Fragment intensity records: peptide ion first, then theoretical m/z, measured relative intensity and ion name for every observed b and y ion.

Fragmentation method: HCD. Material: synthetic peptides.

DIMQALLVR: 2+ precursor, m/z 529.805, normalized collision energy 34
175.1190	438	y1
229.1183	457	b2
274.1874	117	y2
360.1588	50	b3
387.2714	174	y3
500.3555	311	y4
559.2545	44	b5
571.3926	845	y5
699.4512	828	y6
830.4917	999	y7

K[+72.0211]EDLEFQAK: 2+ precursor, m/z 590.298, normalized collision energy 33
147.1128	999	y1
218.1499	85	y2
247.1421	281	y4(2+)
330.1660	133	b2
346.2085	47	y3
445.1929	97	b3
493.2769	121	y4
622.3195	43	y5
850.4305	87	y7
979.4731	63	y8

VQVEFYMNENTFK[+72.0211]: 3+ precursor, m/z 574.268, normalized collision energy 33
110.0706	166	y1(2+)
219.1339	140	y1
228.1343	226	b2
366.2024	145	y2
581.2930	523	y4
633.2790	403	y9(2+)
697.8003	725	y10(2+)
710.3356	278	y5
824.3785	831	y6
955.4189	999	y7

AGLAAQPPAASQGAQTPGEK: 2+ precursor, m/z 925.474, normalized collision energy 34
147.1128	42	y1
242.1499	250	b3
313.1870	164	b4
384.2242	111	b5
430.2296	267	y4
531.2773	65	y5
621.3097	94	y13(2+)
669.8361	309	y14(2+)
787.3945	80	y8
1002.4850	136	y10
1241.6121	154	y13
1338.6648	999	y14

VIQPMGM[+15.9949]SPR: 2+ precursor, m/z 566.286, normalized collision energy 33
175.1190	59	y1
213.1598	225	b2
272.1717	68	y2
341.2183	108	b3
347.6542	37	y6(2+)
359.2037	104	y3
396.1806	181	y7(2+)
506.2391	25	y4
563.2606	192	y5
694.3011	112	y6
791.3539	999	y7
919.4124	165	y8

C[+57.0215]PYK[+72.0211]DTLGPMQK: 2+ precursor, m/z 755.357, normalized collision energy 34
147.1128	384	y1
275.1714	284	y2
406.2119	98	y3
503.2646	539	y4
560.2861	999	y5
673.3702	220	y6
675.3421	244	y11(2+)
774.4178	310	y7
889.4448	639	y8
1007.4503	81	b8
1089.5609	450	y9
1252.6241	356	y10
1349.6770	84	y11

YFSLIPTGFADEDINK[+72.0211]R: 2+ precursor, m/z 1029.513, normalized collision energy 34
175.1190	119	y1
311.1390	226	b2
398.1711	260	b3
489.2780	39	y3
511.2551	32	b4
602.3621	170	y4
717.3890	49	y5
717.8466	62	y12(2+)
846.4316	148	y6
961.4585	53	y7
1032.4956	85	y8
1179.5641	23	y9
1236.5854	99	y10
1337.6332	50	y11
1434.6859	999	y12
1547.7700	45	y13